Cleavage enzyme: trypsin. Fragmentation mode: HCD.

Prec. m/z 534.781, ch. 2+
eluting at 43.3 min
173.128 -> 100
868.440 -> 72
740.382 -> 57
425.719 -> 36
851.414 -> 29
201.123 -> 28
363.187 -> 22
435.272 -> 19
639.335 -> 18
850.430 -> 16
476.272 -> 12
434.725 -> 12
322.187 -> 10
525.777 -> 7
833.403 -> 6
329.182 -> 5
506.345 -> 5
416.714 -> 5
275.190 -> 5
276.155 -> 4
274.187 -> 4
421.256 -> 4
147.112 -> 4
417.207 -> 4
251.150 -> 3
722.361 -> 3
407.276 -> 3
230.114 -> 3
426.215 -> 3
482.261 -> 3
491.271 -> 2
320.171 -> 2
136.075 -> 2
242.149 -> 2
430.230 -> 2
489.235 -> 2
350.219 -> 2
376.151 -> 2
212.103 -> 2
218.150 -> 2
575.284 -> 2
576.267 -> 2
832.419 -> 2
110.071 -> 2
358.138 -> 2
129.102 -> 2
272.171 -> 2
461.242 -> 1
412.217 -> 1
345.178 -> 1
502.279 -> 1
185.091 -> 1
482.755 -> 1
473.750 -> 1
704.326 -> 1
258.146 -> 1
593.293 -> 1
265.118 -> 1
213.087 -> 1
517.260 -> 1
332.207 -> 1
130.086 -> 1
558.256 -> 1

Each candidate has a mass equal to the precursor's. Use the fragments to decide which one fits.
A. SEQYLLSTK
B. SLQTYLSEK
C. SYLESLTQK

Selected: B, SLQTYLSEK.

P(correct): 0.99
Peak labels: y1+ = 147.112, y2+ = 276.155, y3+ = 363.187, y4+ = 476.272, y5+ = 639.335, y5++ = 320.171, y6+ = 740.382, y7+ = 868.440, y7++ = 434.725, y8++ = 491.271, b2+ = 201.123, b3+ = 329.182, b4+ = 430.230, b5+ = 593.293, y1-H2O+ = 129.102, y1-NH3+ = 130.086, y2-H2O+ = 258.146, y3-H2O+ = 345.178, y7-H2O+ = 850.430, y7-NH3+ = 851.414, y7-H2O++ = 425.719, y7-NH3++ = 426.215, y8-H2O++ = 482.261, y8-NH3++ = 482.755, b4-H2O+ = 412.217, b5-H2O+ = 575.284, b5-NH3+ = 576.267, a2+ = 173.128, prec-H2O++ = 525.777, int(QT-H2O) = 212.103, int(QT) = 230.114, int(LQ) = 242.149, int(TY) = 265.118, imm(Y) = 136.075